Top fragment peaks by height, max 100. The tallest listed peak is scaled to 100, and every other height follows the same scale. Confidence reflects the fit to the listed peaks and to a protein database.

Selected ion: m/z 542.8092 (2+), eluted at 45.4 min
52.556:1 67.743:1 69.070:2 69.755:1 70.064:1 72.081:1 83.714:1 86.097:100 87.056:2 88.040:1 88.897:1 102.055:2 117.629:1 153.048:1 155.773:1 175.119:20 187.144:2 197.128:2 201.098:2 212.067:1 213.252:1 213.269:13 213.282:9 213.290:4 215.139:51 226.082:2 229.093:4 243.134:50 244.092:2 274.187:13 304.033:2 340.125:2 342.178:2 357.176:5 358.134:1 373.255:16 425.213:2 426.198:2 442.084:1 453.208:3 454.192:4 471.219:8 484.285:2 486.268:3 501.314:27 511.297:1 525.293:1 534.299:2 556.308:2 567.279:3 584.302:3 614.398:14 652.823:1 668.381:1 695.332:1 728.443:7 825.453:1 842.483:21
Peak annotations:
y1 +R	175.119
y2 +V	274.187
y3 +V	373.255
y4 +Q	501.314
y5 +L	614.398
y6 +N	728.443
y7 +N	842.483
y8(2+) +E	486.268
b2 +IE	243.134
b3 +N	357.176
b4 +N	471.219
b5 +L	584.302
y4-17	484.285
y7-17	825.453
b4-18	453.208
b4-17	454.192
b5-17	567.279
b6-17	695.332
a2	215.139
a5	556.308
p-17(2+)	534.299
int. NN-28	201.098
int. EN-18	226.082
int. NN	229.093
int. EN	244.092
int. ENN-18	340.125
int. NNL	342.178
int. ENN	358.134
V immonium	72.081
L/I immonium	86.097
N immonium	87.056
E immonium	102.055
Rank 1: IENNLQVVR
Match probability: 99%
Close rivals: none
Mods: none
Precursor error: +0.2 ppm
Backbone bonds with an ion: 8 of 8
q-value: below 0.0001
From protein: Aconitate hydratase, mitochondrial (CNAG_01137, J9VL89)
Location: 53-61
Observed mass: 1083.604 Da

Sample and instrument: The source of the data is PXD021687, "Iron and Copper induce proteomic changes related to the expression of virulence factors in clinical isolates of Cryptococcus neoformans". Sample from Cryptococcus neoformans VNI. Conditions of this sample: strain: clinical isolate 2807 (VNI); material: cytoplasmic protein extract of yeast cells; medium: minimal medium. The peptides result from digestion with trypsin. These spectra were measured on Q Exactive HF.